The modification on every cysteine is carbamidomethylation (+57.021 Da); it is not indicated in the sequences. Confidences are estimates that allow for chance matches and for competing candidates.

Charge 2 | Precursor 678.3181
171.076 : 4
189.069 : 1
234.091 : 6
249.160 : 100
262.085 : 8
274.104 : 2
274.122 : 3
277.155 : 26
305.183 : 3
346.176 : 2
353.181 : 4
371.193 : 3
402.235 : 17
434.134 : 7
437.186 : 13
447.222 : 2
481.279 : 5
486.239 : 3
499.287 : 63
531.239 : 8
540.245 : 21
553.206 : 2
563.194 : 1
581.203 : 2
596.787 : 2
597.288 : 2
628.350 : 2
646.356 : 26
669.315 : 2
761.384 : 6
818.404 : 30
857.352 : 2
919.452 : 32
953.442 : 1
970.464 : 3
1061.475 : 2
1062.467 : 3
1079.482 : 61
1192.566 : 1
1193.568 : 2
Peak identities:
int(CT-CO) 234.091
a2 249.160
int(CT) 262.085
int(TGD) 274.104
int(IC) 274.122
b2 277.155
y3 305.183
int(PPGT) 353.181
y4 402.235
int(CTGD) 434.134
b3 437.186
y5-H2O 481.279
y5 499.287
y10-H2O++ 531.239
y10++ 540.245
y11++ 596.787
y11++ iso1 597.288
y6-H2O 628.350
y6 646.356
p-H2O++ 669.315
y7 761.384
y8 818.404
b7 857.352
y9 919.452
y10-H2O 1061.475
y10 1079.482
y11 1192.566
Peptide call: YICTGDFPPGTK (prob. 0.99)
PTMs: only the fixed ones
Precursor mass error: -0.8 ppm
Explained intensity: 94%
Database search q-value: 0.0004
Protein match: DNA repair protein RAD50 (RAD50, Q92878)
Organism: Homo sapiens
Stretches of unproven order: G10-K12

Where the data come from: Species sampled: Homo sapiens. Crosslinking mass spectrometry of purified recombinant human MRE11-RAD50-NBS1 (MRN) complex bound to DNA in the presence of ATM, to support cryo-EM structural models of DNA end sensing. One crosslinked gel sample was injected twice with two stepped collision energy settings. Sample details: material: purified recombinant MRN complex with ATM and DNA; strain: Expi293F (expression host); treatment: BS3 crosslinking with 80 bp dsDNA, ATP and ATM; extract: in-gel trypsin digest. Cleavage enzyme: trypsin. These spectra were measured on Orbitrap Exploris 480. The peak lists were processed by MaxQuant, which moves fragments of known charge to their 1+ m/z.